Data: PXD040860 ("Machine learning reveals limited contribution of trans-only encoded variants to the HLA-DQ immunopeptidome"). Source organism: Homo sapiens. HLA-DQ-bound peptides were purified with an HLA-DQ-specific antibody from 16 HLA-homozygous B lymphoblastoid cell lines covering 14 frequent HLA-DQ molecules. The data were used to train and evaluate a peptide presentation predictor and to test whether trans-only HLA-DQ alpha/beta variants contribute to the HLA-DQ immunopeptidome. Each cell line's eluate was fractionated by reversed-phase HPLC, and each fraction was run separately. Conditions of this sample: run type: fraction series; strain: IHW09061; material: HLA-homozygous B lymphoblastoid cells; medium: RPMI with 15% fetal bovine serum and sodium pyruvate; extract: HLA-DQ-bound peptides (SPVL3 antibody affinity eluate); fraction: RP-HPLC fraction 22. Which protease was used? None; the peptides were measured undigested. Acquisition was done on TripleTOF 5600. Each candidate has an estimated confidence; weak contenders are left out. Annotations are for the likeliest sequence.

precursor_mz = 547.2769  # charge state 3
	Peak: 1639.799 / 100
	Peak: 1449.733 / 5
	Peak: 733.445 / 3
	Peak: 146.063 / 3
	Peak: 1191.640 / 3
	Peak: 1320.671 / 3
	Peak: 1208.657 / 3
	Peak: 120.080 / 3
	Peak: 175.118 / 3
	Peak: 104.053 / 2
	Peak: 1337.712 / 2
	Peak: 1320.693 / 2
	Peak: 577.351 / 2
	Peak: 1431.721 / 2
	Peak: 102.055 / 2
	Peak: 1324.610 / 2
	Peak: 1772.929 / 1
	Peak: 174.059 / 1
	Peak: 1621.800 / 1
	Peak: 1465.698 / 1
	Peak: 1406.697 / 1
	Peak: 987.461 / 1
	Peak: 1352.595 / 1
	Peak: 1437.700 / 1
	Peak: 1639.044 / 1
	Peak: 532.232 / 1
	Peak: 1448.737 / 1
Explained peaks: 175.118 (y1+ +R), 577.351 (y5+), 733.445 (y6+ +R), 1208.657 (y10+), 1337.712 (y11+ +E), 174.059 (b1+ +[Acetyl]-M), 532.232 (b8++), 1352.595 (b11+ +AAF), 1465.698 (b12+ +I), 1191.640 (y10-NH3+), 1320.671 (y11-NH3+), 1448.737 (y12-H2O+), 1449.733 (y12-NH3+), 146.063 (a1+), 1324.610 (a11+), 1437.700 (a12+), 1639.799 (p+), 102.055 (imm E), 104.053 (imm M), 120.080 (imm F)
Top candidate: [Acetyl]-MEEGFRDRAAFIR
Match confidence: 99%
Mods: acetylation on the N-terminus | Calculated monoisotopic mass: 1638.7937 Da | Mass error: +9.3 ppm | Share of listed intensity explained: 93% | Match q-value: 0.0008 | Source protein: Synaptic vesicle glycoprotein 2A (SV2A, Q7L0J3) | Species: Homo sapiens | Measured neutral mass: 1638.809 Da | Order not shown by the fragments: G4-D7, A9-F11